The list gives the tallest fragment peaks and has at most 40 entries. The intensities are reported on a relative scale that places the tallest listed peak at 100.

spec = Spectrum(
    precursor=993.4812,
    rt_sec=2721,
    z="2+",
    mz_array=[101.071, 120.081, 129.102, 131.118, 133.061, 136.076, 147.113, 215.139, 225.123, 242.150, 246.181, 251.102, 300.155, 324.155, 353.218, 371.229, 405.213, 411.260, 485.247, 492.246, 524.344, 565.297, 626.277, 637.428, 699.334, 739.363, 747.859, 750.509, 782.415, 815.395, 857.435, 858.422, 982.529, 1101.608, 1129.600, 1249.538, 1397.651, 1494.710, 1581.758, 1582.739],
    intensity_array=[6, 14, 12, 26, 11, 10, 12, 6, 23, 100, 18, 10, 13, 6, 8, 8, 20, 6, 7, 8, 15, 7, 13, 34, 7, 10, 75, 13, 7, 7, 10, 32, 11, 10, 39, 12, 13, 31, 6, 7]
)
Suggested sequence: LQYSPPELNESYGFDVK (almost certain)
Mods: none
Chemical formula: C91H132N20O30
Precursor mass error: +3.0 ppm
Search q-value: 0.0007
Measured neutral mass: 1984.948 Da
Peak assignments: {"147.113": "y1", "246.181": "y2", "565.297": "y5", "1397.651": "y12", "699.334": "y12++", "1494.710": "y13", "747.859": "y13++", "242.150": "b2", "405.213": "b3", "492.246": "b4", "815.395": "b7", "129.102": "y1-H2O", "225.123": "b2-NH3", "251.102": "YS internal", "324.155": "PPE internal", "101.071": "imm. Q", "120.081": "imm. F", "136.076": "imm. Y"}

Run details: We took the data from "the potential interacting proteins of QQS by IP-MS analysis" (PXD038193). The sample derives from Arabidopsis thaliana. The sample: material: anthers; time: flower stage 12-15; genotype: QQS overexpression (35S:QQS-Flag); extract: anti-FLAG immunoprecipitation. Cleaved with trypsin. Spectra were recorded on LTQ using HCD fragmentation.